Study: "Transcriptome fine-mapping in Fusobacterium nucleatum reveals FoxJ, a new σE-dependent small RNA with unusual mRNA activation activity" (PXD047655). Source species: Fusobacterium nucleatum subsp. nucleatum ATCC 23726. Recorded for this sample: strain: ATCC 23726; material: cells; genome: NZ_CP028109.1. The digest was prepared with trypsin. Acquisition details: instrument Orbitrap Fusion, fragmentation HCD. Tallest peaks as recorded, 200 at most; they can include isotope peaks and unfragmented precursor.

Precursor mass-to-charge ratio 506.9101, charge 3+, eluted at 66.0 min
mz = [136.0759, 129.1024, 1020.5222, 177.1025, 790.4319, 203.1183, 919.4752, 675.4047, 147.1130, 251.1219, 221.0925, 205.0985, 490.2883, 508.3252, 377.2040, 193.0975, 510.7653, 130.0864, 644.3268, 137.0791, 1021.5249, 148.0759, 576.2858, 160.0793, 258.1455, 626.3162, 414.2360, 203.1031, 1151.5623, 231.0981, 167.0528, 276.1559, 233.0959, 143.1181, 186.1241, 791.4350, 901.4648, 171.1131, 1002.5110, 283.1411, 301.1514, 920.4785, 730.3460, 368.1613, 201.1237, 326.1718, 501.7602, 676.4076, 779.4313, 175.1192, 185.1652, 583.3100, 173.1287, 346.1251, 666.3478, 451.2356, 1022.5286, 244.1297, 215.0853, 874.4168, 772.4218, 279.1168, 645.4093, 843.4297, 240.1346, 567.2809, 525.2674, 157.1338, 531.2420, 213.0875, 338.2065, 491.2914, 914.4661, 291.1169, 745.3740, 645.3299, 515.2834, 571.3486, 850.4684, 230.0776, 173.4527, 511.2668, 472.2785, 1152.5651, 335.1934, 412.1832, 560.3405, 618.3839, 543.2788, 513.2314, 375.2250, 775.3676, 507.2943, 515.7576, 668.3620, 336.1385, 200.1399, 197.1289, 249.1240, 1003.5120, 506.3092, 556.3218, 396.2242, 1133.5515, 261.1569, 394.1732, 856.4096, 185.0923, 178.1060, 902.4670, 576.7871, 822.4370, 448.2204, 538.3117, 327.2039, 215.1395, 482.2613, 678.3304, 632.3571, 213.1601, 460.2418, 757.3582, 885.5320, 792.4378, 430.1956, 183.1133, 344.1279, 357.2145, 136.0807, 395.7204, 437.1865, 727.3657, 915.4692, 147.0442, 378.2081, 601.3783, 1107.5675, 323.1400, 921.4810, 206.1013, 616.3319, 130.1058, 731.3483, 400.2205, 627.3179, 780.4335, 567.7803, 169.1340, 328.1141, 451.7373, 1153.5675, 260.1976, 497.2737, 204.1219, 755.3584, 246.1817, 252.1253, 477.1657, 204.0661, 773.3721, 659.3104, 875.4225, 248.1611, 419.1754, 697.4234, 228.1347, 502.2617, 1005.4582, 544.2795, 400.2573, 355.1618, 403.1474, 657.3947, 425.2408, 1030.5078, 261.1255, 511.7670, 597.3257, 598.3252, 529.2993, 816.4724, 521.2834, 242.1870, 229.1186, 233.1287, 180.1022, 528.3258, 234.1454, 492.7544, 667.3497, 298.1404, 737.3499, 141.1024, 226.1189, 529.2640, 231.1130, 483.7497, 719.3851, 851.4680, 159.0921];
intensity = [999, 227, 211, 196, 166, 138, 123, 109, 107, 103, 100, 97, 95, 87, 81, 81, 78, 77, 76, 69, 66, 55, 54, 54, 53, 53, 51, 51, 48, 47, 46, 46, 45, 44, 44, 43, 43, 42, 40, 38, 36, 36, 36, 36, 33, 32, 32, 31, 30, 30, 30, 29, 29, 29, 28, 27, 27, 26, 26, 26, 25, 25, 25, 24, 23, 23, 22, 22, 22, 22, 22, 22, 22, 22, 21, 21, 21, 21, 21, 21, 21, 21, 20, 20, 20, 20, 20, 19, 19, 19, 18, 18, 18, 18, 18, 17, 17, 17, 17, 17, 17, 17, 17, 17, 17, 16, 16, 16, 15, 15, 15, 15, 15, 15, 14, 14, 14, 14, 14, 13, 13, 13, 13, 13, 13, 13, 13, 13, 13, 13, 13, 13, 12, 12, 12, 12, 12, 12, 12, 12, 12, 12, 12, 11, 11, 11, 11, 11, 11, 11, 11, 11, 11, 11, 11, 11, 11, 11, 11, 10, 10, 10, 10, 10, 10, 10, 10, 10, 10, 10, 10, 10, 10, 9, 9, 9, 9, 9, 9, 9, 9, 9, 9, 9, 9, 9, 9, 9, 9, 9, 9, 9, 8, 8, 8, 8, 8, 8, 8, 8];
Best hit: YGFMTEDGKLTEK
Confidence: 0.99
Chemical formula: C67H103N15O23S
Calculated monoisotopic mass: 1517.7072 Da
Precursor error: +0.8 ppm
Matched intensity: 66%
Cleavages seen: 12 of 12
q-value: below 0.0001
Protein's organism: Fusobacterium nucleatum
Order not shown by the fragments: none
Explained peaks: y_1-H2O 129.1024 | y_1-NH3 130.0864 | y_1-H2O 13C 130.1058 | imm Y 136.0759 | imm Y 13C 137.0791 | y_1 147.1130 | GF-CO internal 177.1025 | GF-CO internal 13C 178.1060 | y_3-H2O^2+ 180.1022 | GK internal 186.1241 | a_2 193.0975 | LT-H2O internal 197.1289 | TE-CO internal 203.1031 | GF internal 205.0985 | GF internal 13C 206.1013 | TE-H2O internal 213.0875 | MT-H2O internal 215.0853 | LT internal 215.1395 | b_2 221.0925 | TE internal 231.0981 | MT internal 233.0959 | KL internal 242.1870 | FM-CO internal 251.1219 | FM-CO internal 13C 252.1253 | y_2-H2O 258.1455 | y_2 276.1559 | FM internal 279.1168 | DGK internal 301.1514 | TED-H2O internal 328.1141 | GFM internal 336.1385 | y_6^2+ 338.2065 | TED internal 346.1251 | b_3 368.1613 | y_3 377.2040 | y_3 13C 378.2081 | y_7^2+ 395.7204 | GKLT internal 400.2573 | TEDG internal 403.1474 | DGKL internal 414.2360 | EDGK internal 430.1956 | GFMT internal 437.1865 | y_8-H2O^2+ 451.2356 | y_8-H2O^2+ 13C 451.7373 | y_8^2+ 460.2418 | y_4-H2O 472.2785 | MTED internal 477.1657 | y_4 490.2883 | y_4 13C 491.2914 | y_9-H2O^2+ 501.7602 | y_9-H2O^2+ 13C 502.2617 | y_9^2+ 510.7653 | y_9^2+ 13C 511.2668 | y_9^2+ 13C2 511.7670 | y_10-H2O^2+ 567.2809 | y_10-H2O^2+ 13C 567.7803 | y_10^2+ 576.2858 | y_10^2+ 13C 576.7871 | y_5 618.3839 | y_6-H2O 657.3947 | y_6 675.4047 | y_6 13C 676.4076 | y_12^2+ 678.3304 | y_7-H2O 772.4218 | y_7 790.4319 | y_7 13C 791.4350 | y_7 13C2 792.4378 | y_8-H2O 901.4648 | y_8-H2O 13C 902.4670 | y_8 919.4752 | y_8 13C 920.4785 | y_8 13C2 921.4810 | y_9-H2O 1002.5110 | y_9-H2O 13C 1003.5120 | y_9 1020.5222 | y_9 13C 1021.5249 | y_9 13C2 1022.5286 | y_10-H2O 1133.5515 | y_10 1151.5623 | y_10 13C 1152.5651 | y_10 13C2 1153.5675